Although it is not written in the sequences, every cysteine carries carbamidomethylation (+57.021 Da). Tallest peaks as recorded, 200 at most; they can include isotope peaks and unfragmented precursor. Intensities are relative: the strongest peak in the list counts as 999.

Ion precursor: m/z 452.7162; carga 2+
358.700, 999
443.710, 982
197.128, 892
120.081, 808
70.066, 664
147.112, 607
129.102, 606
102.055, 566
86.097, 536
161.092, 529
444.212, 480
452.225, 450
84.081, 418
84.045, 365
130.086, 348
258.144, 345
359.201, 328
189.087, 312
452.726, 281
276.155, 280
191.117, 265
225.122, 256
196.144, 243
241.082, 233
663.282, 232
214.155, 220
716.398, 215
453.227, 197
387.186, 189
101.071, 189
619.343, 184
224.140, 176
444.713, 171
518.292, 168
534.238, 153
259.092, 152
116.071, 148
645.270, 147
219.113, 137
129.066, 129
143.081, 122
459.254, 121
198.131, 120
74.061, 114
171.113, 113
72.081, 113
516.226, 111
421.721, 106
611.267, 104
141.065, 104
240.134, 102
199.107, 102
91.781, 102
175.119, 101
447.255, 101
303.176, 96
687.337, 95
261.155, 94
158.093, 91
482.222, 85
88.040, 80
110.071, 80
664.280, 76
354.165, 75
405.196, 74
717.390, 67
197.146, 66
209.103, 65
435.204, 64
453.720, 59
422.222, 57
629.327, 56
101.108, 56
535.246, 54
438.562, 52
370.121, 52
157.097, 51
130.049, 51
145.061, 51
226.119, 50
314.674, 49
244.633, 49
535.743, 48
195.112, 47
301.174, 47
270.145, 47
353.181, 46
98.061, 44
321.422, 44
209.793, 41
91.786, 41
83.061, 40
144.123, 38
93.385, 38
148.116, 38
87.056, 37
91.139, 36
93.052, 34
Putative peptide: QLEEEEK
Confidence: almost certain
Mods: none; Calculated monoisotopic mass: 903.4185 Da; Backbone bonds with an ion: 5 of 6
Fragment assignments: prec-H2O 2+ (443.710), y1 (147.112), y1-H2O (129.102), Imm-E (102.055), Imm-L/I (86.097), prec-H2O 2+ isotope (444.212), Imm-K-NH3 (84.081), Imm-E-H2O (84.045), y1-NH3 (130.086), y2-H2O (258.144), y2 (276.155), b2-NH3 (225.122), y5 (663.282), a2 (214.155), y3-H2O (387.186), a1 (101.071), b2-H2O (224.140), prec-H2O 2+ 2nd isotope (444.713), y4 (534.238), y5-H2O (645.270), y4-H2O (516.226), b5-H2O (611.267), b4-H2O (482.222), y5 isotope (664.280), b3-NH3 (354.165), y3 (405.196), Imm-K (101.108), y4 isotope (535.246), b3-H2O (353.181), y1 isotope (148.116)

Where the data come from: The sample is from Mus musculus. The sample: material: retina; genotype: wild type; health: healthy; time: postnatal day 38; setting: dark rearing to postnatal day 28, then cyclic light rearing for 9 days; sex: female. Digestion protease: trypsin. Measured on Q Exactive (HCD).